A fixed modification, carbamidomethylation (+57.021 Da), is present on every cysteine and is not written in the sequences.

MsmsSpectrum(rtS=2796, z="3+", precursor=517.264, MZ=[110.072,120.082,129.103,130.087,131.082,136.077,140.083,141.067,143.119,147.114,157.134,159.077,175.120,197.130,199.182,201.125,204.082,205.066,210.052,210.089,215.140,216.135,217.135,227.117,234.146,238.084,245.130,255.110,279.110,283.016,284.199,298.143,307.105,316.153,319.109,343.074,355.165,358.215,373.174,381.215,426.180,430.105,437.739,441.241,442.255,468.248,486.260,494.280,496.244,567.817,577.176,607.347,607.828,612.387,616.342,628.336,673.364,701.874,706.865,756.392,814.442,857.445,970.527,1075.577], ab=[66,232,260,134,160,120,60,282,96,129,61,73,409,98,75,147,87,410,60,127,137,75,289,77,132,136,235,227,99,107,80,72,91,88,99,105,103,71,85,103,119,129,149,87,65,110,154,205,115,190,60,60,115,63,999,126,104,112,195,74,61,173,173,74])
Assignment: M[Oxidation]GNPFLTQWQRR
Match probability: 0.99
Molecular formula: C68H104N22O18S
Monoisotopic mass: 1548.7620 Da
Explained intensity: 46%
Cleavages seen: 7 of 11
Organism: Homo sapiens
Neutral mass: 1548.770 Da
Order not fixed by the main ion series: T7-R11
Matched peaks:
y9++: 616.342
b2: 205.066
y1: 175.120
b2-CH4SO: 141.067
Imm-F: 120.082
b3-CH4SO: 255.110
y7++: 494.280
y8++: 567.817
y7-NH3: 970.527
y6-NH3: 857.445
y6++: 437.739
y4-NH3: 628.336
y9-NH3++: 607.828
y11++: 701.874
y10++: 673.364
b3: 319.109
y5-NH3: 756.392
int PFL: 358.215
y3-NH3: 442.255

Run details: Organism(s): Homo sapiens. The protease here was trypsin. Fragmentation: HCD.